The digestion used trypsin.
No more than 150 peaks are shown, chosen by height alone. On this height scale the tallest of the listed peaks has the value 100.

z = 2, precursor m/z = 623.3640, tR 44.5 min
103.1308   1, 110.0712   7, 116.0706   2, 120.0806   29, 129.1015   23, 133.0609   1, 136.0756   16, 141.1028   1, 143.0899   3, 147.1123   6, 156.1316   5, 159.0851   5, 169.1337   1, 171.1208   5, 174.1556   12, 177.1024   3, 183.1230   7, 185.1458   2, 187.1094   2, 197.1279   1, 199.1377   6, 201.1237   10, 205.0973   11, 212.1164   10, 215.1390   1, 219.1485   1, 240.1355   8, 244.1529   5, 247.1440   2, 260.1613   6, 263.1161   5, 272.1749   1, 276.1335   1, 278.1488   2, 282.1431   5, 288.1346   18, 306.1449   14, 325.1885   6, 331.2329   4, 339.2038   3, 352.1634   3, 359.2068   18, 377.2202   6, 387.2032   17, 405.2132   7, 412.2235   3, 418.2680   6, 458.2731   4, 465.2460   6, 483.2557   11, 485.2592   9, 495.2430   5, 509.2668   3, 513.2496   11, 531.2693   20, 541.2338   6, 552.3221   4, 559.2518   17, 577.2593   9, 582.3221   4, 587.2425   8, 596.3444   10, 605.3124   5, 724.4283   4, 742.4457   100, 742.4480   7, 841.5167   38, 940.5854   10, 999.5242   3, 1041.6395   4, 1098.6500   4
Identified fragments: 147.1123 is y1, 331.2329 is y3, 418.2680 is y4, 742.4457 is y7, 841.5167 is y8, 940.5854 is y9, 1041.6395 is y10, 1098.6500 is y11, 205.0973 is b2, 306.1449 is b3, 405.2132 is b4, 129.1015 is y1-H2O, 724.4283 is y7-H2O, 288.1346 is b3-H2O, 387.2032 is b4-H2O, 177.1024 is a2, 278.1488 is a3, 377.2202 is a4, 169.1337 is VP-CO internal, 197.1279 is VP internal, 201.1237 is TV internal, 325.1885 is PNL internal, 483.2557 is PNLSA internal, 596.3444 is PNLSAI internal, 120.0806 is imm(F)
Potential peptides:
1) FGTVVPNLSAIK | very high
Modifications: none; Formula: C58H96N14O16; Monoisotopic mass: 1244.7129 Da; Precursor neutral mass: 1244.713 Da; Specificity: one end was not made by the enzyme